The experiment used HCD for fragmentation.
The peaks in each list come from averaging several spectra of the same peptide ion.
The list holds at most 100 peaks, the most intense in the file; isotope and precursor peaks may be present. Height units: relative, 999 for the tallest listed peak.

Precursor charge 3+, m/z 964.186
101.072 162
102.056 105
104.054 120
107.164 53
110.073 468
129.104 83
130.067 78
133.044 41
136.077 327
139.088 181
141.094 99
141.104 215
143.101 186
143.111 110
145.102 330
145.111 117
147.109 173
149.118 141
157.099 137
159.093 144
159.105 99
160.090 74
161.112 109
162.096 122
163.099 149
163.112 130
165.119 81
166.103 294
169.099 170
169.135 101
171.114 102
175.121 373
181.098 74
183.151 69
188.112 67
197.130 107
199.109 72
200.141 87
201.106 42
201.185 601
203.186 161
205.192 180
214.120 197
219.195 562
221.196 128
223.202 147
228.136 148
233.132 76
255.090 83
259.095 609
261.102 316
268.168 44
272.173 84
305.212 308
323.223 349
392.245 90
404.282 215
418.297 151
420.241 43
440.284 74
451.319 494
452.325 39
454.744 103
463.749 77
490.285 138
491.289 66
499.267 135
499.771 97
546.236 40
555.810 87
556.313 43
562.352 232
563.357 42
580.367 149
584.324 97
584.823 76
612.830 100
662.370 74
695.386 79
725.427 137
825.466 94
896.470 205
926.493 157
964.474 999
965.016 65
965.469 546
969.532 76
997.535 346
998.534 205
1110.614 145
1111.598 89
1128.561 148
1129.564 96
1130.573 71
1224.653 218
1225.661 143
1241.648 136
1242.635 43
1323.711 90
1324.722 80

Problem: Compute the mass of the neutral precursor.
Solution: Take the m/z, subtract 1.00728, multiply what remains by 3, and you get 2889.536 Da.

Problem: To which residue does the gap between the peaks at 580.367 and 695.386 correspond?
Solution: The gap amounts to 115.019; the matching residue is aspartate (D) at residue mass 115.027.

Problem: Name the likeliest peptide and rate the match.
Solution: [iTRAQ8plex]-SAVYGSGAIGGVVNIITMSNDEK[iTRAQ8plex]
Certainty: 0.99
Runners-up: none

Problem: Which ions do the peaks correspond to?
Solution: 102.056 [Imm-E] | 104.054 [Imm-M] | 136.077 [Imm-Y] | 214.120 [int GGV] | 228.136 [int IGG] | 305.212 [cleaved tag] | 392.245 [b1] | 440.284 [int VNII] | 451.319 [y1] | 452.325 [y1 iso1] | 562.352 [b3] | 563.357 [b3 iso1] | 580.367 [y2] | 695.386 [y3] | 725.427 [b4] | 825.466 [y12-NH3++] | 896.470 [y5] | 926.493 [b7] | 969.532 [a8] | 997.535 [b8] | 998.534 [b8 iso1] | 1110.614 [b9] | 1128.561 [y7] | 1129.564 [y7 iso1] | 1130.573 [y7 iso2] | 1224.653 [b11] | 1225.661 [b11 iso1] | 1241.648 [y8] | 1242.635 [y8 iso1] | 1323.711 [b12] | 1324.722 [b12 iso1]

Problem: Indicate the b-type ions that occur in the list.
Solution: b1, b3, b4, b7, b8, b9, b11 and b12.

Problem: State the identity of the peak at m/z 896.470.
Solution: m/z 896.470, ion y5, the last 5 residues (SNDEK), charge 1+.

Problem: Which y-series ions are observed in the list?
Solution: y1, y2, y3, y5, y7 and y8.